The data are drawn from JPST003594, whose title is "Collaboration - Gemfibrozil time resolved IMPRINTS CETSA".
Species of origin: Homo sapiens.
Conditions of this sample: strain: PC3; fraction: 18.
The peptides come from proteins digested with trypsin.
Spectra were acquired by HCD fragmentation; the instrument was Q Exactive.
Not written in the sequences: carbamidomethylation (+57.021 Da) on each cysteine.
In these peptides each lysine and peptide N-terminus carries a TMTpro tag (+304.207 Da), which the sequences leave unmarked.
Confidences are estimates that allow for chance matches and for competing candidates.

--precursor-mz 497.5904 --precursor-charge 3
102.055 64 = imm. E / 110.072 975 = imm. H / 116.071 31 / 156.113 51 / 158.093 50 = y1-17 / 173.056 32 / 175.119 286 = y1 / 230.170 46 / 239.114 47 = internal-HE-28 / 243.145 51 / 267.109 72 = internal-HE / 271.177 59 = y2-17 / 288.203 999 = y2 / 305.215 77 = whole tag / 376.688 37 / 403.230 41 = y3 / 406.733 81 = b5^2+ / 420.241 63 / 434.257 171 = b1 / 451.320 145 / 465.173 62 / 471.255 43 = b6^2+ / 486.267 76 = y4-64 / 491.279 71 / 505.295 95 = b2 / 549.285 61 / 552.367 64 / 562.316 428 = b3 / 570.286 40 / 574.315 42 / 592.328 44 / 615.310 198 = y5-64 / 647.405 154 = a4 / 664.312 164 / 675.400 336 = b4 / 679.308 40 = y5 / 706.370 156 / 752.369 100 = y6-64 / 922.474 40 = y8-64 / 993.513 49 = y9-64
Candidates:
1. EAGLHEM[Oxidation]DIR	99%
Modifications: oxidation on M7 | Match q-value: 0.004 | Peptide ends: one end was not made by the enzyme | Stretches of unproven order: none